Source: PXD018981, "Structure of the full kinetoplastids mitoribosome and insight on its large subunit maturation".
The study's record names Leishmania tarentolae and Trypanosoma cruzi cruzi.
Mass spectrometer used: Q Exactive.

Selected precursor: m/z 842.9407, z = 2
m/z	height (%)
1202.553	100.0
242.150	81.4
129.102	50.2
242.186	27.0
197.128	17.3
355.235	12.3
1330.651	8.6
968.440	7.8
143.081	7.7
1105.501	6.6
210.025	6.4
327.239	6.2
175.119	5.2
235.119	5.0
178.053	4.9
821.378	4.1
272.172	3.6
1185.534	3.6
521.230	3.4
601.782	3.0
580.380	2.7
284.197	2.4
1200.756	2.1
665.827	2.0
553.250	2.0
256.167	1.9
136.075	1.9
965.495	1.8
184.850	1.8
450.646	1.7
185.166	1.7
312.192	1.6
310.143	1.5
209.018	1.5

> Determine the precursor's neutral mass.
1683.867 Da; that is (m/z − 1.00728) times 2.

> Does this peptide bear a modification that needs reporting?
Yes, it is modified: carbamidomethylation on C13.

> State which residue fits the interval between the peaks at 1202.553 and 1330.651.
The difference is 128.098, which corresponds to lysine (K), residue mass 128.095.

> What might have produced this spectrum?
AAVLKPHFNSVWC[Carbamidomethyl]R
Certainty: secure

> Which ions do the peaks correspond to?
1202.553 = y9 | 242.150 = b3 | 242.186 = LK internal | 355.235 = b4 | 1330.651 = y10 | 968.440 = y7 | 143.081 = b2 | 1105.501 = y8 | 327.239 = a4 | 175.119 = y1 | 235.119 = PH internal | 821.378 = y6 | 1185.534 = y9-NH3 | 521.230 = y3 | 601.782 = y9++ | 580.380 = b6 | 284.197 = AVL internal | 665.827 = y10++ | 553.250 = y8++

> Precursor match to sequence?
The calculated m/z equals 842.9407; accordingly, the error equals 0.0 ppm.

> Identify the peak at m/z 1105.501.
m/z 1105.501, ion y8, the last 8 residues (HFNSVWCR), charge 1+.

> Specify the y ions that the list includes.
y1, y3, y6, y7, y8, y9 and y10.